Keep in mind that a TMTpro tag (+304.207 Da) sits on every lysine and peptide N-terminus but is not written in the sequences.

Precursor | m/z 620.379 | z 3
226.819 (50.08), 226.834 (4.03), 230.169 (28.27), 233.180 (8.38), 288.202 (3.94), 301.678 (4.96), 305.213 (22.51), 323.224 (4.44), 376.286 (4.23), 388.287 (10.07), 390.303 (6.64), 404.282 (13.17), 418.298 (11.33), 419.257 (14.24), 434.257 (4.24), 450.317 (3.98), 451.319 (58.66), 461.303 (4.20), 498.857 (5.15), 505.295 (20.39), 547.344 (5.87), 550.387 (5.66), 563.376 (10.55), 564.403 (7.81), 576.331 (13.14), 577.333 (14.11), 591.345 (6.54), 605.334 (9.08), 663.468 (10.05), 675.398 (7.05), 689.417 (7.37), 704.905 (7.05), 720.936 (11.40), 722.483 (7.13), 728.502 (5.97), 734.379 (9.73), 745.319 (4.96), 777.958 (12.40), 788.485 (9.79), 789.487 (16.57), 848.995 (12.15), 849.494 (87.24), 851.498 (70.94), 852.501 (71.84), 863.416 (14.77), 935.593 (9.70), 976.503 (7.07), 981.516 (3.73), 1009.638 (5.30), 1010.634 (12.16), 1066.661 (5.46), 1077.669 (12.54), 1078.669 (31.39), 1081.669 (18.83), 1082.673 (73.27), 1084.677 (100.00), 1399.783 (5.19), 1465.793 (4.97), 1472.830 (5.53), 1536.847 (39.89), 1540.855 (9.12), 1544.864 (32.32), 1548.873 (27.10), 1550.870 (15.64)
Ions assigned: 451.319 y1 +K; 498.857 y3^2 +IK; 563.376 y4^2 +E; 720.936 y6^2 +WE; 419.257 b1 +N; 605.334 b2 +W; 734.379 b3 +E; 863.416 b4 +E; 976.503 b5 +I; 704.905 b6^2 +K; 577.333 a2; 305.213 intact tag
Call: NWEEIKK - high, 90%
PTMs: only the fixed ones | Elemental formula: C67[13C]21H142N14[15N]6O22 | Theoretical neutral mass: 1858.1134 Da | Explained intensity: 16% | Backbone bonds with an ion: 6 of 6 | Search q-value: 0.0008 | Source protein: Tetrapyrrole methylase family protein/MazG family protein (Bd1485, Q6MMY5) | Location: 147-153 | Organism: Bdellovibrio bacteriovorus | Precursor neutral mass: 1858.115 Da | Order not shown by the fragments: none

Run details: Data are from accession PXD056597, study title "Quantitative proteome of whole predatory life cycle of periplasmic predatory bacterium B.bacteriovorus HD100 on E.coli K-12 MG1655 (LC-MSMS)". The analysed material came from Bdellovibrio bacteriovorus HD100. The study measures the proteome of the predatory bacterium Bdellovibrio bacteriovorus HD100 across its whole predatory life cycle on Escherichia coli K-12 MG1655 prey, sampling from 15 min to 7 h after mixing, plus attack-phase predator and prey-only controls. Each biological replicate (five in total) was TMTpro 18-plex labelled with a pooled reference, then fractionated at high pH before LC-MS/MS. Sample details: strain: HD100 and K-12 MG1655; material: cell pellet; genotype: wild type; medium: Ca/HEPES buffer. Proteins were proteolysed with trypsin. Recorded on Orbitrap Fusion Lumos.